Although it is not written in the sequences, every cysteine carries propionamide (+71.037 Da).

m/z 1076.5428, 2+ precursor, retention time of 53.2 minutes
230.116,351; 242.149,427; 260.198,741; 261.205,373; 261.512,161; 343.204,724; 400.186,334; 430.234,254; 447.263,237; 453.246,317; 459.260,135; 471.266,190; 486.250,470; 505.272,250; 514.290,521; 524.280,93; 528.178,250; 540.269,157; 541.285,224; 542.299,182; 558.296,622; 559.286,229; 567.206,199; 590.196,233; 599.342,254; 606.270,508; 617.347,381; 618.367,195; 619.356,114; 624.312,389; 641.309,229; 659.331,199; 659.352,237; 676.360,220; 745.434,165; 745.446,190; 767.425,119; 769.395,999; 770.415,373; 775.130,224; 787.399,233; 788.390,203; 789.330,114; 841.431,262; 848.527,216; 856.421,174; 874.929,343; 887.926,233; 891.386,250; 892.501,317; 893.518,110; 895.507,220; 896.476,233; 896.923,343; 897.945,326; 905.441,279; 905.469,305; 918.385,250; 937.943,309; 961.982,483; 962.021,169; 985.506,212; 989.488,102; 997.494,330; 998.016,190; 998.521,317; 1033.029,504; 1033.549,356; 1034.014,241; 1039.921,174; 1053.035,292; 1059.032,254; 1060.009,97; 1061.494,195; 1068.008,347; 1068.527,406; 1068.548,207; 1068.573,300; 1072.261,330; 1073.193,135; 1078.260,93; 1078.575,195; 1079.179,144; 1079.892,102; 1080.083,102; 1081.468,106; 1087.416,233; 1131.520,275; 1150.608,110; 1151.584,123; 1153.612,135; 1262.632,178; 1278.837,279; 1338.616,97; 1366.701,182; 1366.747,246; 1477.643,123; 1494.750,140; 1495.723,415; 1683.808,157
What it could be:
1. SAALQSTQSQEEFKLEDLK	near certain
Chemical formula: C92H150N24O35
Calculated monoisotopic mass: 2151.0695 Da
Precursor error: +0.7 ppm
Matched intensity: 36%
Bonds covered: 14 of 18
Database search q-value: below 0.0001
Protein match: Axin interactor, dorsalization-associated protein (AIDA, Q96BJ3)
Protein's organism: Homo sapiens
Precursor neutral mass: 2151.071 Da
Residues the ladder does not order: S9-Q10, L15-D17, L18-K19
Peaks accounted for:
260.198 y2
617.347 y5
745.446 y6
892.501 y7
1150.608 y9
841.431 y14++
905.441 y15++
961.982 y16++
997.494 y17++
1033.029 y18++
230.116 b3
343.204 b4
471.266 b5
558.296 b6
659.331 b7
787.399 b8
1131.520 b11
486.250 y4-H2O
599.342 y5-H2O
896.923 y15-NH3++
453.246 b5-H2O
540.269 b6-H2O
769.395 b8-H2O
856.421 b9-H2O
937.943 b17-H2O++
1068.008 precursor-NH3++

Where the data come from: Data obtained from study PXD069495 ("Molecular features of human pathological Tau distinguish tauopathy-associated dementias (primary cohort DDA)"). The origin of the sample is Homo sapiens. Conditions of this sample: material: cerebral cortex; clinical group: chronic traumatic encephalopathy; extract: sarkosyl-insoluble fraction. The protease here was trypsin. MS instrument: timsTOF Pro.